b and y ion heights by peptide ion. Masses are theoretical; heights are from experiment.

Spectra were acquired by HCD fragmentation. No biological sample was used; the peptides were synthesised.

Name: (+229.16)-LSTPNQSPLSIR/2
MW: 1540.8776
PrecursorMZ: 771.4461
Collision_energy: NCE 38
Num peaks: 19
175.119 689 y1+
288.203 100 y2+
343.254 819 b1+
375.235 120 y3+
430.286 739 b2+
488.319 40 y4+
531.334 899 b3+
585.372 310 y5+
672.404 220 y6+
742.430 220 b5+
800.462 120 y7+
870.488 300 b6+
914.505 110 y8+
957.520 440 b7+
1011.558 999 y9+
1112.606 200 y10+
1167.657 80 b9+
1199.638 739 y11+
1254.689 80 b10+

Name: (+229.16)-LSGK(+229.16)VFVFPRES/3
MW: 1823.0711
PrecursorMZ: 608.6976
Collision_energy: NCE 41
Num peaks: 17
106.050 20 y1+
343.254 310 b1+
422.786 260 b4++
430.286 100 b2+
472.321 519 b5++
487.308 50 b3+
488.246 240 y4+
545.855 999 b6++
595.389 669 b7++
635.315 160 y5+
668.923 280 b8++
697.903 90 y10++
717.450 80 b9++
734.383 90 y6+
741.419 270 y11++
881.452 150 y7+
980.520 80 y8+

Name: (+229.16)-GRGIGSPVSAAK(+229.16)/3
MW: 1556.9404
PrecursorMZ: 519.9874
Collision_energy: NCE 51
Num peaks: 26
222.150 460 b2++
250.661 359 b3++
287.192 236 b1+
307.203 56 b4++
335.714 314 b5++
376.276 999 y1+
379.230 427 b6++
427.756 404 b7++
443.293 191 b2+
447.313 954 y2+
477.290 180 b8++
500.314 168 b3+
518.350 393 y3+
520.806 123 b9++
556.325 56 b10++
605.382 808 y4+
613.398 67 b4+
636.385 11 y11++
670.420 157 b5+
704.450 112 y5+
757.452 180 b6+
801.503 45 y6+
854.505 45 b7+
953.573 22 b8+
1040.605 34 b9+
1111.642 22 b10+

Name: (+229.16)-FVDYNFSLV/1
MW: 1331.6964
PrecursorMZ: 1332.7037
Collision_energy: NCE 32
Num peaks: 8
377.239 410 b1+
476.307 280 b2+
591.334 999 b3+
754.397 290 b4+
868.440 509 b5+
1015.509 290 b6+
1102.541 330 b7+
1215.625 90 b8+

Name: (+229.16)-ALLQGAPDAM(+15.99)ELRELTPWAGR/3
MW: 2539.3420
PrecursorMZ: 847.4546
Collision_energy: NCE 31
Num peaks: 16
175.119 125 y1+
301.207 375 b1+
414.291 375 b2+
527.375 375 b3+
586.310 250 y5+
599.838 500 y10++
655.434 250 b4+
712.456 125 b5+
773.396 999 y13++
783.493 500 b6+
943.465 250 y17++
978.027 125 b16++
995.572 749 b8+
1007.494 125 y18++
1064.036 125 y19++
1120.578 250 y20++

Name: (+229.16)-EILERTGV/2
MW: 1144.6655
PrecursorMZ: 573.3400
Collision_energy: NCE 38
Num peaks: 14
118.086 130 y1+
175.108 400 y2+
276.155 200 y3+
359.213 909 b1+
432.257 470 y4+
435.766 799 b5++
472.297 999 b2+
486.290 100 b6++
514.801 260 b7++
561.299 110 y5+
585.381 929 b3+
674.383 340 y6+
714.424 809 b4+
787.467 709 y7+

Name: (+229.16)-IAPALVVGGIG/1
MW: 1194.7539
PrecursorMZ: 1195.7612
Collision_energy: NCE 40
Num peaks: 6
343.254 999 b1+
414.291 809 b2+
511.344 120 b3+
582.381 490 b4+
695.465 260 b5+
794.534 60 b6+